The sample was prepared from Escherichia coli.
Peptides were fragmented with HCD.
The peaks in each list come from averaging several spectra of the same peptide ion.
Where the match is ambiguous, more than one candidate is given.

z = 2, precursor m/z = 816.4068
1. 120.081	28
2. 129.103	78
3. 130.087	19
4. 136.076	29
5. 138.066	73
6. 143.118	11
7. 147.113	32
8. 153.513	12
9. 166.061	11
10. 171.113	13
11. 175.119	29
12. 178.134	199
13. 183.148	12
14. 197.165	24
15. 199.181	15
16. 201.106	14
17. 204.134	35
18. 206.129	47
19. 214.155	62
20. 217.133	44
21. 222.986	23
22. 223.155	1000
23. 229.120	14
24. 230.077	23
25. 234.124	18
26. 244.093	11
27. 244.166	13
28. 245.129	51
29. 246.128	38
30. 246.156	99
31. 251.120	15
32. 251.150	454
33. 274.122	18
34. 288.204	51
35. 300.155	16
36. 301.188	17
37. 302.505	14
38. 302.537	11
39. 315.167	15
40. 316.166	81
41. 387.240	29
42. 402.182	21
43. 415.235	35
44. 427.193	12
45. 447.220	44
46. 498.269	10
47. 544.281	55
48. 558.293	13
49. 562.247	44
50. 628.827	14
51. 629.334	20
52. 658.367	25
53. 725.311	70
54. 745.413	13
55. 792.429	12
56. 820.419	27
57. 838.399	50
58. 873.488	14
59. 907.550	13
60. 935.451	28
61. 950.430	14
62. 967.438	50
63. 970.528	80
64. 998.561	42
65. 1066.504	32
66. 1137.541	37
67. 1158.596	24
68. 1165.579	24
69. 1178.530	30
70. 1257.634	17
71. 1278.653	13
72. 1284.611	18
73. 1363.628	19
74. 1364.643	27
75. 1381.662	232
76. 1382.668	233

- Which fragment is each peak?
  y1 +K (147.113), y2 +G (204.134), y4 +NE (447.220), y5 +D (562.247), y6 +Y (725.311), y7 +L (838.399), y8 +E (967.438), y9 +V (1066.504), y10 +A (1137.541), y11 +F (1284.611), y12 +P (1381.662), b2 +HI (251.150), y1-H2O (129.103), y1-NH3 (130.087), y3-H2O (315.167), y12-NH3 (1364.643), a2 (223.155), int. AV-CO (143.118), int. AV (171.113), int. PF-CO (217.133), int. VE (229.120), int. DN (230.077), int. NE (244.093), int. PF (245.129), int. AVE (300.155), int. PFA (316.166), int. PFAV (415.235), int. PFAVE (544.281), imm F (120.081), imm Y (136.076), y12 13C (1382.668)

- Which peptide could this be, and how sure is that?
  HIPFAVELYDNEGK
Posterior probability: 0.99